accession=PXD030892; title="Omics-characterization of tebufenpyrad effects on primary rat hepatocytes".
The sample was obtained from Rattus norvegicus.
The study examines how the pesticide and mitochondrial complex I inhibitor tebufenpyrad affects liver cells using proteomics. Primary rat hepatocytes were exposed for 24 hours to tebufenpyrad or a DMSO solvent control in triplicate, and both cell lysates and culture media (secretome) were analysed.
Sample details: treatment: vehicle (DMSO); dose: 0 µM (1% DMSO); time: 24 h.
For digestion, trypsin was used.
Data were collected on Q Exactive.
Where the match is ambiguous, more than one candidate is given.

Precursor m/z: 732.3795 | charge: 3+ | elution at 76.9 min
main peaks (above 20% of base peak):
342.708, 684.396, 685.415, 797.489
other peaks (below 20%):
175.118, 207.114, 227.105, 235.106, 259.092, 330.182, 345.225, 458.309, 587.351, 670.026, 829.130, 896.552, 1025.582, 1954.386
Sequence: FSISTDYNLEEVLPELGIR
Est. probability: 99%
PTMs: none; Monoisotopic mass: 2194.1158 Da; Intensity explained: 83%; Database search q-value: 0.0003; Observed mass: 2194.117 Da; Residues whose order the peaks leave open: F1-S2, I3-E10, G17-I18
Ion assignments:
* 175.118 = y1
* 345.225 = y3
* 458.309 = y4
* 587.351 = y5
* 684.396 = y6
* 342.708 = y6++
* 797.489 = y7
* 896.552 = y8
* 1025.582 = y9
* 235.106 = b2
* 330.182 = b3-H2O
* 207.114 = a2
* 259.092 = internal EE